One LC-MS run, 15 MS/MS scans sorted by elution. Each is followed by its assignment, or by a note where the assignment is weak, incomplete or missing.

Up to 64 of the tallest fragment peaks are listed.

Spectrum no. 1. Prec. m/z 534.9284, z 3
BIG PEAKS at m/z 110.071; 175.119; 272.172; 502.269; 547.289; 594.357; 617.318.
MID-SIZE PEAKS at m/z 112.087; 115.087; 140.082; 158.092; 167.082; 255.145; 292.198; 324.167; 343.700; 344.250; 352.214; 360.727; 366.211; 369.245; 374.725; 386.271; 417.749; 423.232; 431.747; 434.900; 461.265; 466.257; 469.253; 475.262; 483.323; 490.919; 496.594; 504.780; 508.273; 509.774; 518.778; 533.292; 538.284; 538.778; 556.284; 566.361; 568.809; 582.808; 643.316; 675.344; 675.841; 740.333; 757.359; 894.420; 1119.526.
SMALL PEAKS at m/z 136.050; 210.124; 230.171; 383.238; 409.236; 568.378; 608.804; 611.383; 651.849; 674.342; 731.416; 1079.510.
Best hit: [TMT6plex]-RPQHNSSGAS[Phospho]PR
Probability: 0.99
Lower-ranked matches: none in contention
Modifications: a TMT 6/10/11-plex tag on the N-terminus and phosphorylation on S10
Formula: C59[13C]4H105N23[15N]O23P
Cleavages seen: 11 of 11
Source protein: BUD13 homolog (BUD13, Q9BRD0)
Location: 205-216
Fragment assignments:
175.119: y1
272.172: y2
386.271: b1
483.323: b2
611.383: b3
374.725: b4++
431.747: b5++
475.262: b6++
518.778: b7++
547.289: b8++
582.808: b9++
158.092: y1-NH3
255.145: y2-NH3
469.253: y5-H3PO4
556.284: y6-H3PO4
643.316: y7-H3PO4
757.359: y8-H3PO4
894.420: y9-H3PO4
1119.526: y11-H3PO4
594.357: b3-NH3
731.416: b4-NH3
366.211: b4-NH3++
423.232: b5-NH3++
466.257: b6-H2O++
509.774: b7-H2O++
538.284: b8-H2O++
538.778: b8-NH3++
617.318: b10-H3PO4++
502.269: precursor-H3PO4+++
110.071: imm(H)
112.087: imm(R-NH3)
230.171: tag ion

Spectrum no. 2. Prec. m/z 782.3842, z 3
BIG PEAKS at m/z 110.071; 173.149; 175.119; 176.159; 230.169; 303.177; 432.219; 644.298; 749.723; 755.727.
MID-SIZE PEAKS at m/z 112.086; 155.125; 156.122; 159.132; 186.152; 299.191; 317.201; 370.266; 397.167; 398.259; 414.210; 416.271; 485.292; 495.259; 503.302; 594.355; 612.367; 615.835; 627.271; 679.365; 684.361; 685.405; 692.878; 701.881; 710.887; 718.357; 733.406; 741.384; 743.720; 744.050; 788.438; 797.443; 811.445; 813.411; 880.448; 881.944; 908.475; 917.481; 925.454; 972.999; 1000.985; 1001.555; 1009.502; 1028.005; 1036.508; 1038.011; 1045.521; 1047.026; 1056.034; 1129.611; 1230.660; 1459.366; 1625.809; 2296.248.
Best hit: [TMT6plex]-SVS[Phospho]HGSNHTQK[TMT6plex]PDEQR
Probability: 0.60
Lower-ranked matches: [TMT6plex]-S[Phospho]VSHGSNHTQK[TMT6plex]PDEQR (0.40)
These differ only in where the modification sits.
Source protein: Protein PRRC2C (PRRC2C, Q9Y520)
Location: 924-939
Fragment assignments for the first candidate:
175.119: y1
303.177: y2
432.219: y3
644.298: y5
1001.555: y6
1129.611: y7
1230.660: y8
615.835: y8++
684.361: y9++
741.384: y10++
1625.809: y12
813.411: y12++
881.944: y13++
317.201: b1
416.271: b2
414.210: y3-H2O
627.271: y5-NH3
398.259: b2-H2O
485.292: b3-H3PO4
679.365: b5-H3PO4
880.448: b7-H3PO4
908.475: b13-H3PO4++
972.999: b14-H3PO4++
749.723: precursor-H3PO4+++
110.071: imm(H)
112.086: imm(R-NH3)
230.169: tag ion

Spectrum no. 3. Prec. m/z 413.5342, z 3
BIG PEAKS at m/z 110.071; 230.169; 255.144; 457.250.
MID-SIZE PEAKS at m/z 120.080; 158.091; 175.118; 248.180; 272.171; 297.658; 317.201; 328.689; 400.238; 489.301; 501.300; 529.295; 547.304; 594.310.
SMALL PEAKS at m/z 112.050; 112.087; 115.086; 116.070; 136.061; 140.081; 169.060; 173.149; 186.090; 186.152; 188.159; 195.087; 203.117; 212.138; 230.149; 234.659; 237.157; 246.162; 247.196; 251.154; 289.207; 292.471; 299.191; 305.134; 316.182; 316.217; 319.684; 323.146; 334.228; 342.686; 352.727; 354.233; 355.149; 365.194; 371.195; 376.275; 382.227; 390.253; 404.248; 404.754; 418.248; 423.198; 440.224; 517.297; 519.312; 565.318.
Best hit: [TMT6plex]-ST[Phospho]FHGQPR
Probability: 0.90
Lower-ranked matches: [TMT6plex]-S[Phospho]TFHGQPR (0.10)
These differ only in where the modification sits.
Modifications: a TMT 6/10/11-plex tag on the N-terminus and phosphorylation on T2
Formula: C48[13C]4H81N15[15N]O17P
Cleavages seen: 6 of 7
Source protein: MAP/microtubule affinity-regulating kinase 3 (MARK3, P27448)
Location: 563-570
Fragment assignments for the first candidate:
175.118: y1
272.171: y2
457.250: y4
594.310: y5
297.658: y5++
371.195: y6++
317.201: b1
158.091: y1-NH3
255.144: y2-NH3
440.224: y4-NH3
547.304: b3-H3PO4
342.686: b4-H3PO4++
289.207: a1
195.087: internal-HG
323.146: internal-HGQ
110.071: imm(H)
112.087: imm(R-NH3)
120.080: imm(F)
230.169: tag ion

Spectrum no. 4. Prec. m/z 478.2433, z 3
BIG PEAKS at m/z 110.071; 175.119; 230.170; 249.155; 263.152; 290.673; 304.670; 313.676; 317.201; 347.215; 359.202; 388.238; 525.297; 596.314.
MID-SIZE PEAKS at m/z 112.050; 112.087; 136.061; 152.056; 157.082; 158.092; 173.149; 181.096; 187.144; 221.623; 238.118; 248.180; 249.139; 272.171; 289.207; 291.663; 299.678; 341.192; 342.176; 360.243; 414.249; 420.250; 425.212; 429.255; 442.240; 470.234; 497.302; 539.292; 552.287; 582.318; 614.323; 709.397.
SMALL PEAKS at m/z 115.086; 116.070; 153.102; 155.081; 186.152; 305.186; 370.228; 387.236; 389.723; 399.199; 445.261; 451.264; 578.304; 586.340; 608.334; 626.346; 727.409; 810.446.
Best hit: [TMT6plex]-SAHTLGPT[Phospho]PSR
Probability: 0.98
Lower-ranked matches: none in contention
Modifications: a TMT 6/10/11-plex tag on the N-terminus and phosphorylation on T8
Formula: C55[13C]4H99N17[15N]O21P
Cleavages seen: 6 of 10
Source protein: Treacle protein (TCOF1, Q13428)
Location: 1168-1178
Fragment assignments:
175.119: y1
359.202: y3
317.201: b1
388.238: b2
525.297: b3
263.152: b3++
626.346: b4
313.676: b4++
158.092: y1-NH3
341.192: y3-H2O
342.176: y3-NH3
442.240: y4-H3PO4
221.623: y4-H3PO4++
539.292: y5-H3PO4
596.314: y6-H3PO4
709.397: y7-H3PO4
810.446: y8-H3PO4
370.228: b2-H2O
608.334: b4-H2O
304.670: b4-H2O++
389.723: b6-H2O++
289.207: a1
360.243: a2
497.302: a3
155.081: internal-GP
110.071: imm(H)
112.087: imm(R-NH3)
230.170: tag ion

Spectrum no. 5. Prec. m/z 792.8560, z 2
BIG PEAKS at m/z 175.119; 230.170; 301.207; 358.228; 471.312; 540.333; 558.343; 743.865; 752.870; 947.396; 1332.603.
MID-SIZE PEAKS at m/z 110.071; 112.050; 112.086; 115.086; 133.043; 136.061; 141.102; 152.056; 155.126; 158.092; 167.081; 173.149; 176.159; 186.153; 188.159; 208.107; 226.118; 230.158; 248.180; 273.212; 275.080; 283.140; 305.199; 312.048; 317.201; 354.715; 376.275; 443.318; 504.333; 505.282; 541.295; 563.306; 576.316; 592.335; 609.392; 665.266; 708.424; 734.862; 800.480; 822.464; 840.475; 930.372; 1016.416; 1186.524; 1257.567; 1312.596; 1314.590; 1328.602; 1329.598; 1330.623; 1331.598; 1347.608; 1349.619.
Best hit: [TMT6plex]-AGLS[Phospho]PANC[Carbamidomethyl]QSDR
Probability: 0.99
Lower-ranked matches: none in contention
Modifications: a TMT 6/10/11-plex tag on the N-terminus, phosphorylation on S4 and carbamidomethylation on C8
Formula: C57[13C]4H103N19[15N]O25PS
Cleavages seen: 6 of 11
Source protein: Ribosome biogenesis protein BMS1 homolog (BMS1, Q14692)
Location: 549-560
Fragment assignments:
175.119: y1
665.266: y5
947.396: y8
301.207: b1
358.228: b2
471.312: b3
158.092: y1-NH3
930.372: y8-NH3
1016.416: y9-H3PO4
1186.524: y11-H3PO4
540.333: b4-H3PO4
708.424: b6-H3PO4
822.464: b7-H3PO4
273.212: a1
443.318: a3
743.865: precursor-H3PO4++
275.080: internal-NC[Carbamidomethyl]
283.140: internal-PAN
112.086: imm(R-NH3)
133.043: imm(C(cam))
230.170: tag ion

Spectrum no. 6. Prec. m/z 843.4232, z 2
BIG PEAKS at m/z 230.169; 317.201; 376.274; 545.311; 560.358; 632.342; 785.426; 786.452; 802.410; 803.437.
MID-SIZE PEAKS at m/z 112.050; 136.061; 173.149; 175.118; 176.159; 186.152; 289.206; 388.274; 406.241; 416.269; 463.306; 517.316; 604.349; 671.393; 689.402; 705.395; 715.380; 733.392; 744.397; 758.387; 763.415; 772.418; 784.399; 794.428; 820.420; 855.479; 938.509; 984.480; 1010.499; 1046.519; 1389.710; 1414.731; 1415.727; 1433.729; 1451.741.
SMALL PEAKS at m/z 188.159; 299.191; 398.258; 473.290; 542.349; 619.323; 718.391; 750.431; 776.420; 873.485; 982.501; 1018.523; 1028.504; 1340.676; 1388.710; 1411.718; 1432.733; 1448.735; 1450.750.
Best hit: [TMT6plex]-SVESTS[Phospho]PEPSK[TMT6plex]
Probability: 0.90
Lower-ranked matches: [TMT6plex]-SVEST[Phospho]SPEPSK[TMT6plex] (0.10)
These differ only in where the modification sits.
Modifications: a TMT 6/10/11-plex tag on the N-terminus, phosphorylation on S6 and a TMT 6/10/11-plex tag on K11
Formula: C63[13C]8H119N14[15N]2O28P
Cleavages seen: 10 of 10
Source protein: Protein SON (SON, P18583)
Location: 278-288
Fragment assignments for the first candidate:
376.274: y1
463.306: y2
560.358: y3
689.402: y4
786.452: y5
317.201: b1
416.269: b2
545.311: b3
632.342: b4
733.392: b5
542.349: y3-H2O
671.393: y4-H2O
855.479: y6-H3PO4
398.258: b2-H2O
715.380: b5-H2O
802.410: b6-H3PO4
1028.504: b8-H3PO4
289.206: a1
388.274: a2
517.316: a3
604.349: a4
705.395: a5
794.428: precursor-H3PO4++
230.169: tag ion

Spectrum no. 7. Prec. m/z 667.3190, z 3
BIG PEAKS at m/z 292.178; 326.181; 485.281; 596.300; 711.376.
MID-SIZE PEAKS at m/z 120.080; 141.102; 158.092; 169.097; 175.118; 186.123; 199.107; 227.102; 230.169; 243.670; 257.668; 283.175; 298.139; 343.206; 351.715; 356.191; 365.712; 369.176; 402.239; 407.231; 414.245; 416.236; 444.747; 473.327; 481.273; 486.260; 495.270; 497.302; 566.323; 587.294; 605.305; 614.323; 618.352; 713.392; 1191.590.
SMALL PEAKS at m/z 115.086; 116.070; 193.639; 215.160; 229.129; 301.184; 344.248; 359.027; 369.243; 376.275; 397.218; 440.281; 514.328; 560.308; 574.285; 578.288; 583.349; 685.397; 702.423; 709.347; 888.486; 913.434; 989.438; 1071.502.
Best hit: [TMT6plex]-RAGS[Phospho]FTGTSDPEAAPAR
Probability: 0.98
Lower-ranked matches: none in contention
Modifications: a TMT 6/10/11-plex tag on the N-terminus and phosphorylation on S4
Formula: C78[13C]4H132N24[15N]O31P
Cleavages seen: 10 of 16
Source protein: Centrosomal protein of 170 kDa protein B (CEP170B, Q9Y4F5)
Location: 1176-1192
Fragment assignments:
175.118: y1
343.206: y3
414.245: y4
485.281: y5
614.323: y6
711.376: y7
356.191: y7++
913.434: y9
1071.502: y11
193.639: b1++
514.328: b3
257.668: b3++
158.092: y1-NH3
229.129: y2-NH3
326.181: y3-NH3
397.218: y4-NH3
440.281: b2-NH3
497.302: b3-NH3
583.349: b4-H3PO4
292.178: b4-H3PO4++
365.712: b5-H3PO4++
416.236: b6-H3PO4++
888.486: b7-H3PO4
444.747: b7-H3PO4++
495.270: b8-H3PO4++
1191.590: b10-H3PO4
596.300: b10-H3PO4++
709.347: b12-H3PO4++
141.102: internal-AP-CO
169.097: internal-AP
199.107: internal-PE-CO
227.102: internal-PE
298.139: internal-PEA
369.176: internal-PEAA
120.080: imm(F)
230.169: tag ion

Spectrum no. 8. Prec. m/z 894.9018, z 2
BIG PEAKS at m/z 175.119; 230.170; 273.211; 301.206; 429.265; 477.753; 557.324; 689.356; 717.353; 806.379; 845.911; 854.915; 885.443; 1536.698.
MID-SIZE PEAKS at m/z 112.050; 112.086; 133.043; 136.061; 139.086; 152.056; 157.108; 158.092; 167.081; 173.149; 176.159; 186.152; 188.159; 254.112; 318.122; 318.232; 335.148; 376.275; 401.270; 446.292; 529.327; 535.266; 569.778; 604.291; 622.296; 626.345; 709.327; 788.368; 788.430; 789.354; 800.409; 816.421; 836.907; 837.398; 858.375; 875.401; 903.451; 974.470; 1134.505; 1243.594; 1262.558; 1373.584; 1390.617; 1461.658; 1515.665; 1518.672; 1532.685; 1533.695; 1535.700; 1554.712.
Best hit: [TMT6plex]-AQQC[Carbamidomethyl]VS[Phospho]PSSSLC[Carbamidomethyl]R
Probability: 0.98
Lower-ranked matches: none in contention
Modifications: a TMT 6/10/11-plex tag on the N-terminus, carbamidomethylation on C4, phosphorylation on S6 and carbamidomethylation on C12
Formula: C65[13C]4H119N21[15N]O27PS2
Cleavages seen: 11 of 12
Source protein: Zinc finger protein 507 (ZNF507, Q8TCN5)
Location: 190-202
Fragment assignments:
175.119: y1
335.148: y2
535.266: y4
622.296: y5
709.327: y6
806.379: y7
301.206: b1
429.265: b2
557.324: b3
717.353: b4
816.421: b5
157.108: y1-H2O
158.092: y1-NH3
318.122: y2-NH3
604.291: y5-H2O
788.368: y7-H2O
789.354: y7-NH3
875.401: y8-H3PO4
974.470: y9-H3PO4
1134.505: y10-H3PO4
1262.558: y11-H3PO4
1390.617: y12-H3PO4
885.443: b6-H3PO4
1243.594: b10-H3PO4
273.211: a1
401.270: a2
529.327: a3
689.356: a4
788.430: a5
845.911: precursor-H3PO4++
112.086: imm(R-NH3)
133.043: imm(C(cam))
230.170: tag ion

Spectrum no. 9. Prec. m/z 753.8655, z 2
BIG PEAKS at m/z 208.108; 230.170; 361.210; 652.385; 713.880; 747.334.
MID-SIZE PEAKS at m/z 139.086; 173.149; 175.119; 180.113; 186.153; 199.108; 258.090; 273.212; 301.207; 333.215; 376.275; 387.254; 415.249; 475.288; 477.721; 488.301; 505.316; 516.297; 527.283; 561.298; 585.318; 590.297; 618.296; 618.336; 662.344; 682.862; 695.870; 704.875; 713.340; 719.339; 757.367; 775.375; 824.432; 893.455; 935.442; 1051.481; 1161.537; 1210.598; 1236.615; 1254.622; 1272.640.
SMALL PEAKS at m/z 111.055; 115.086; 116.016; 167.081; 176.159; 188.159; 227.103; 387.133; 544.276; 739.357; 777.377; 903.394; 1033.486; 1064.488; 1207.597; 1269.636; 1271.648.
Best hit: [TMT6plex]-ANTS[Phospho]GDFEK[TMT6plex]
Probability: 0.99
Lower-ranked matches: none in contention
Modifications: a TMT 6/10/11-plex tag on the N-terminus, phosphorylation on S4 and a TMT 6/10/11-plex tag on K9
Formula: C56[13C]8H102N13[15N]2O24P
Cleavages seen: 7 of 8
Fragment assignments:
376.275: y1
505.316: y2
652.385: y3
824.432: y5
301.207: b1
415.249: b2
516.297: b3
893.455: y6-H3PO4
585.318: b4-H3PO4
757.367: b6-H3PO4
1033.486: b8-H3PO4
273.212: a1
387.254: a2
488.301: a3
704.875: precursor-H3PO4++
230.170: tag ion

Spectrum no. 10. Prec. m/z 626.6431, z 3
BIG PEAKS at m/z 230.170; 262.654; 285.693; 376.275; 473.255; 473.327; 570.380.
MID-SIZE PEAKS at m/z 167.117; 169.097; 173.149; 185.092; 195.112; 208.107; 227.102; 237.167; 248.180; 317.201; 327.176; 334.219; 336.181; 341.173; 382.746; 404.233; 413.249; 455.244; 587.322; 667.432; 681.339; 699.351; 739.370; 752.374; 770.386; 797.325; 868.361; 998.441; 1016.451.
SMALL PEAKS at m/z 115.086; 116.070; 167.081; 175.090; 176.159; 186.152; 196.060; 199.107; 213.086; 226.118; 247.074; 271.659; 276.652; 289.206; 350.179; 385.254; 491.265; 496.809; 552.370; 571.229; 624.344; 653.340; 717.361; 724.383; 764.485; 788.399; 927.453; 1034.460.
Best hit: [TMT6plex]-SSS[Phospho]PEAMDPPPPK[TMT6plex]
Probability: 0.98
Lower-ranked matches: none in contention
Modifications: a TMT 6/10/11-plex tag on the N-terminus, phosphorylation on S3 and a TMT 6/10/11-plex tag on K13
Formula: C73[13C]8H131N16[15N]2O28PS
Cleavages seen: 10 of 12
Source protein: Zinc finger protein 580 (ZNF580, Q9UK33)
Location: 13-25
Fragment assignments:
376.275: y1
473.327: y2
237.167: y2++
570.380: y3
285.693: y3++
667.432: y4
334.219: y4++
764.485: y5
382.746: y5++
317.201: b1
404.233: b2
571.229: b3
797.325: b5
868.361: b6
552.370: y3-H2O
473.255: b3-H3PO4
699.351: b5-H3PO4
770.386: b6-H3PO4
1016.451: b8-H3PO4
289.206: a1
167.117: internal-PP-CO
185.092: internal-DP-CO
195.112: internal-PP
199.107: internal-PE-CO
213.086: internal-DP
227.102: internal-PE
247.074: internal-MD
230.170: tag ion

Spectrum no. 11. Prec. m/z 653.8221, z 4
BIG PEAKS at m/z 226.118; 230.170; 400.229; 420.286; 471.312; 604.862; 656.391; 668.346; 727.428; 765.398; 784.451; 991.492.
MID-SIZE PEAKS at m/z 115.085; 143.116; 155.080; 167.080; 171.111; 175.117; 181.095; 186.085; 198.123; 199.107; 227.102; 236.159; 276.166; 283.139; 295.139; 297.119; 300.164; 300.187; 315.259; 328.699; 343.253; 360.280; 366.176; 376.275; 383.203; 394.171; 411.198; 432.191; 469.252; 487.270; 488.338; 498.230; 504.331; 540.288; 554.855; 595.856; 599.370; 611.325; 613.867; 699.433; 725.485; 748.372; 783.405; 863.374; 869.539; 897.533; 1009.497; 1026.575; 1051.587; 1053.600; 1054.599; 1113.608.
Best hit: [TMT6plex]-LQQGAGLESPQGQPEPGAAS[Phospho]PQR
Probability: 0.99
Lower-ranked matches: none in contention
Modifications: a TMT 6/10/11-plex tag on the N-terminus and phosphorylation on S20
Formula: C104[13C]4H176N32[15N]O40P
Cleavages seen: 12 of 22
Source protein: Coiled-coil domain-containing protein 86 (CCDC86, Q9H6F5)
Location: 72-94
Fragment assignments:
175.117: y1
400.229: y3
863.374: y8
432.191: y8++
343.253: b1
471.312: b2
599.370: b3
656.391: b4
727.428: b5
784.451: b6
897.533: b7
1026.575: b8
1113.608: b9
383.203: y3-NH3
469.252: y4-H3PO4
540.288: y5-H3PO4
611.325: y6-H3PO4
668.346: y7-H3PO4
765.398: y8-H3PO4
991.492: y10-H3PO4
315.259: a1
699.433: a5
869.539: a7
143.116: internal-GL-CO
155.080: internal-PG
171.111: internal-GL
186.085: internal-QG
198.123: internal-PQ-CO
199.107: internal-PE-CO
226.118: internal-PQ
227.102: internal-PE
283.139: internal-PQG
411.198: internal-PQGQ
230.170: tag ion

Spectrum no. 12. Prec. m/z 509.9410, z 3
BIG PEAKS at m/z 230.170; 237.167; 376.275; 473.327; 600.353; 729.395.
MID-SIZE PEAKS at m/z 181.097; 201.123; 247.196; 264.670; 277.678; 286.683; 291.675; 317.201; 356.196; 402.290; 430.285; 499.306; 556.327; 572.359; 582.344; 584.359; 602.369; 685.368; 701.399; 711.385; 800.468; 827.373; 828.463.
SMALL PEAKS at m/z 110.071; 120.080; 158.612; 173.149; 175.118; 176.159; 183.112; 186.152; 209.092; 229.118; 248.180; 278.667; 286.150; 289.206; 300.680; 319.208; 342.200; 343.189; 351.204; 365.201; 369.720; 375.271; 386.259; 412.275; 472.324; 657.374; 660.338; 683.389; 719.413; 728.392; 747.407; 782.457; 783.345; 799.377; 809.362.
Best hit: [TMT6plex]-SLS[Phospho]TEVEPK[TMT6plex]
Probability: 0.90
Lower-ranked matches: [TMT6plex]-SLST[Phospho]EVEPK[TMT6plex] (0.10)
These differ only in where the modification sits.
Modifications: a TMT 6/10/11-plex tag on the N-terminus, phosphorylation on S3 and a TMT 6/10/11-plex tag on K9
Formula: C58[13C]8H113N12[15N]2O24P
Cleavages seen: 6 of 8
Source protein: Testis-expressed protein 2 (TEX2, Q8IWB9)
Location: 194-202
Fragment assignments for the first candidate:
376.275: y1
473.327: y2
237.167: y2++
602.369: y3
317.201: b1
430.285: b2
827.373: b5
584.359: y3-H2O
412.275: b2-H2O
499.306: b3-H3PO4
600.353: b4-H3PO4
729.395: b5-H3PO4
809.362: b5-H2O
828.463: b6-H3PO4
289.206: a1
402.290: a2
799.377: a5
201.123: internal-EV-CO
229.118: internal-EV
230.170: tag ion

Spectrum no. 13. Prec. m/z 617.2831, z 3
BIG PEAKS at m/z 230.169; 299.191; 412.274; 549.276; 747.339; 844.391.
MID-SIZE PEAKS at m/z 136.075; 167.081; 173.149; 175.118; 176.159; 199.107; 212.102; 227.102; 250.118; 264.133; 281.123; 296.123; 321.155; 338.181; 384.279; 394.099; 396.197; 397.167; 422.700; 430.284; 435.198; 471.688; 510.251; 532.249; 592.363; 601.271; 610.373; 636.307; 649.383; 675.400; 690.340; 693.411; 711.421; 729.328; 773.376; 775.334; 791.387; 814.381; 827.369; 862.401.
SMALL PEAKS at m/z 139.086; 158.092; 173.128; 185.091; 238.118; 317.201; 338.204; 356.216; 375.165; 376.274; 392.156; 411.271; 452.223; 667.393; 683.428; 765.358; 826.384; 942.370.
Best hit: [TMT6plex]-S[Phospho]LPTTVPES[Phospho]PNYR
Probability: 0.98
Lower-ranked matches: none in contention
Modifications: a TMT 6/10/11-plex tag on the N-terminus, phosphorylation on S1 and phosphorylation on S9
Formula: C72[13C]4H123N18[15N]O30P2
Cleavages seen: 7 of 12
Source protein: La-related protein 1 (LARP1, Q6PKG0)
Location: 766-778
Fragment assignments:
175.118: y1
338.181: y2
452.223: y3
549.276: y4
942.370: y7
471.688: y7++
397.167: b1
510.251: b2
158.092: y1-NH3
321.155: y2-NH3
435.198: y3-NH3
532.249: y4-NH3
747.339: y6-H3PO4
844.391: y7-H3PO4
422.700: y7-H3PO4++
412.274: b2-H3PO4
610.373: b4-H3PO4
690.340: b4-H2O
711.421: b5-H3PO4
791.387: b5-H2O
199.107: internal-PT
212.102: internal-PN
227.102: internal-PE
375.165: internal-PNY
394.099: internal-PES[Phospho]
136.075: imm(Y)
230.169: tag ion

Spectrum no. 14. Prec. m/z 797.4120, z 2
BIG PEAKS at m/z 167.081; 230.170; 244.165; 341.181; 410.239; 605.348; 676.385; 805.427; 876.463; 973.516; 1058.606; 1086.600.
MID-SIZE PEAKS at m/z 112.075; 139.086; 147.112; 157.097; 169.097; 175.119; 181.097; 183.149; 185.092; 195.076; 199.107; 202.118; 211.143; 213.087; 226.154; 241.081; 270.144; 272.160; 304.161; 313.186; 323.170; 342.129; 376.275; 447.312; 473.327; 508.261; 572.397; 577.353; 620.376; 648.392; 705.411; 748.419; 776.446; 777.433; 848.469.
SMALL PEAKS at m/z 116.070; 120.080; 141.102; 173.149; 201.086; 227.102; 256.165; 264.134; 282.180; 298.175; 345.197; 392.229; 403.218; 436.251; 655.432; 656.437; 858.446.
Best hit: [TMT6plex]-DFLAMFS[Phospho]PK[TMT6plex]
Probability: 0.90
Lower-ranked matches: none in contention
Modifications: a TMT 6/10/11-plex tag on the N-terminus, phosphorylation on S7 and a TMT 6/10/11-plex tag on K9
Formula: C66[13C]8H115N12[15N]2O20PS
Cleavages seen: 5 of 8
Source protein: Leupaxin (LPXN, O60711)
Location: 261-269
Fragment assignments:
376.275: y1
473.327: y2
345.197: b1
605.348: b3
676.385: b4
577.353: a3
648.392: a4
748.419: precursor-H3PO4++
120.080: imm(F)
230.170: tag ion

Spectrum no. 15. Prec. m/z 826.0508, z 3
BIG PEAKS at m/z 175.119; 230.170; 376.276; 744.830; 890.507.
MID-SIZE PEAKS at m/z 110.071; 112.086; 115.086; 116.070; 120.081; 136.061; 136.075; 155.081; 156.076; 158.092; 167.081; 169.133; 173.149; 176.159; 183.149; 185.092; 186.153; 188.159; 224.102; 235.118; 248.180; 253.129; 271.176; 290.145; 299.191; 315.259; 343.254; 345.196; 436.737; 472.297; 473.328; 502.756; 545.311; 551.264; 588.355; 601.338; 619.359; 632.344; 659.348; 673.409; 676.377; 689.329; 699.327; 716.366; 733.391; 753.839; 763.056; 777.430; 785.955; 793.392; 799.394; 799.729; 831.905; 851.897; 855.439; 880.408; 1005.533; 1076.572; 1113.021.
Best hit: [TMT6plex]-IEEDRC[Carbamidomethyl]S[Phospho]NSADITGPSFIR
Probability: 0.85
Lower-ranked matches: [TMT6plex]-IEEDRC[Carbamidomethyl]SNS[Phospho]ADITGPSFIR (0.10)
These differ only in where the modification sits.
Modifications: a TMT 6/10/11-plex tag on the N-terminus, carbamidomethylation on C6 and phosphorylation on S7
Formula: C97[13C]4H164N28[15N]O39PS
Cleavages seen: 12 of 18
Source protein: Rho GTPase-activating protein 29 (ARHGAP29, Q52LW3)
Location: 513-531
Fragment assignments for the first candidate:
175.119: y1
619.359: y5
676.377: y6
777.430: y7
890.507: y8
1005.533: y9
1076.572: y10
343.254: b1
472.297: b2
601.338: b3
716.366: b4
436.737: b5++
158.092: y1-NH3
271.176: y2-NH3
659.348: y6-NH3
831.905: y15-H3PO4++
855.439: b5-NH3
551.264: b7-H3PO4++
744.830: b11-H3PO4++
851.897: b13-H3PO4++
880.408: b14-H3PO4++
315.259: a1
793.392: precursor-H3PO4+++
155.081: internal-GP
167.081: internal-PS-H2O
185.092: internal-PS
112.086: imm(R-NH3)
120.081: imm(F)
230.170: tag ion

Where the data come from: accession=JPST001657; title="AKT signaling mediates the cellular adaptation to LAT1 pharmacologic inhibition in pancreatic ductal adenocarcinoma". Taxon: Homo sapiens. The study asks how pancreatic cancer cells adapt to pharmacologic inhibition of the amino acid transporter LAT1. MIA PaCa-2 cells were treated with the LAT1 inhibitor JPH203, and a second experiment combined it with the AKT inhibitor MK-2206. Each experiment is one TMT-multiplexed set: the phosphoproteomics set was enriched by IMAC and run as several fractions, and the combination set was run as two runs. The digest was prepared with trypsin. Measured on Q Exactive.